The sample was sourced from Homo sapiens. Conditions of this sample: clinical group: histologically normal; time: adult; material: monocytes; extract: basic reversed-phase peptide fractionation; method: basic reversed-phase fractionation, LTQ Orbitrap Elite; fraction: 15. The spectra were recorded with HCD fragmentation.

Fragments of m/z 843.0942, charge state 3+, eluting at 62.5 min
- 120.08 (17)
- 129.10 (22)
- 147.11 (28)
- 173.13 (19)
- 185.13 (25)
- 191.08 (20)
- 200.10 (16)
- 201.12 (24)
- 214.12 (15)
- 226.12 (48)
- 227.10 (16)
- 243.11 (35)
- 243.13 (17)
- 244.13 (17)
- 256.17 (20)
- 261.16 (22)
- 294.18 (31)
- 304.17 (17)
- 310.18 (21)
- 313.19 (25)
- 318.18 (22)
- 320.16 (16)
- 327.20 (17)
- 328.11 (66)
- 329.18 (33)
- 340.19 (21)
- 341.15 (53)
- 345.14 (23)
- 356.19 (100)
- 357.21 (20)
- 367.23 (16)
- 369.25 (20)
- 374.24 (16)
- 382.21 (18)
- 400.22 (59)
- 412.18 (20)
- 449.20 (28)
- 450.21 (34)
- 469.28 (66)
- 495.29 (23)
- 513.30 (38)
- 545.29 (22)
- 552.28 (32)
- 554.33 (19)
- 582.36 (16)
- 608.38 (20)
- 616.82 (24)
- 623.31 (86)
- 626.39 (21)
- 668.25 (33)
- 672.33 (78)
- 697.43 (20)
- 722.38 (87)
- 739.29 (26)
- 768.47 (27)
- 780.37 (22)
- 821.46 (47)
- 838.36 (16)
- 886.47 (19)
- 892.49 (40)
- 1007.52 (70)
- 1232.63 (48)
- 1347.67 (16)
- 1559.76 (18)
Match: SLQALLAAAEPDDPQDAVVANQYK, probability 99%
PTMs: none; Formula: C110H175N29O39; Mass error: +0.2 ppm; Intensity explained: 65%; Bonds covered: 18 of 23; Protein: Ubiquitin-conjugating enzyme E2 K (UBE2K, P61086); Protein's organism: Homo sapiens
Labelled peaks: {"y1+": 147.11, "y2+": 310.18, "y4+": 552.28, "y5+": 623.31, "y6+": 722.38, "y7+": 821.46, "y8+": 892.49, "y9+": 1007.52, "y11+": 1232.63, "y11++": 616.82, "y12+": 1347.67, "y14+": 1559.76, "y14++": 780.37, "b2+": 201.12, "b3+": 329.18, "b4+": 400.22, "b5+": 513.30, "b6+": 626.39, "b7+": 697.43, "b8+": 768.47, "y1-H2O+": 129.10, "b4-H2O+": 382.21, "b5-H2O+": 495.29, "b6-H2O+": 608.38, "a2+": 173.13, "AL internal": 185.13, "QA internal": 200.10, "AAA internal": 214.12, "PQ internal": 226.12, "EP internal": 227.10, "NQ internal": 243.11, "LAA internal": 256.17, "LQA internal": 313.19, "LAAA internal": 327.20, "PDD internal": 328.11, "DPQ internal": 341.15, "ALLA internal": 369.25, "PQDA internal": 412.18, "PDDPQD internal": 668.25}